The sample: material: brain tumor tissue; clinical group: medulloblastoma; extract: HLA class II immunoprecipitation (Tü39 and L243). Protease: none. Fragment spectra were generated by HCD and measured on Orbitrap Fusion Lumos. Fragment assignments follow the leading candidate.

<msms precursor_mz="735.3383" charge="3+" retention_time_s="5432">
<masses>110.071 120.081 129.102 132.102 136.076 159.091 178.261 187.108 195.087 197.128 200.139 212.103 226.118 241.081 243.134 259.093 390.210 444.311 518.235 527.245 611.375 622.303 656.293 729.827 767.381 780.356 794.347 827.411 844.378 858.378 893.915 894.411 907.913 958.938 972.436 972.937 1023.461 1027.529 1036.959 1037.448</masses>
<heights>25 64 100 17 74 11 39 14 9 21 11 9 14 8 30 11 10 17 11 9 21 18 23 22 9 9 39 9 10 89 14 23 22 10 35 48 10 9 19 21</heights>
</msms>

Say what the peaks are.
imm F at 120.081, y1 at 132.102, a2 at 187.108, EE-H2O internal at 241.081, y2-H2O at 243.134, EE internal at 259.093, b8²⁺ at 518.235, b10²⁺ at 656.293, b11²⁺ at 729.827, b12²⁺ at 794.347, b13²⁺ at 858.378, b14²⁺ at 907.913, b15²⁺ at 972.436, b15²⁺ iso1 at 972.937, y8-NH3 at 1023.461, b16²⁺ at 1036.959

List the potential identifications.
VDRDRFMDEFFEQVEEI
P(correct): 99%

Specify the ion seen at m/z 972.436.
The signal at m/z 972.436 corresponds to b15²⁺, namely the first 15 residues (VDRDRFMDEFFEQVE), charge 2+.

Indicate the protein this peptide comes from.
Syntaxin-1A (STX1A, Q16623), residues 24 to 40.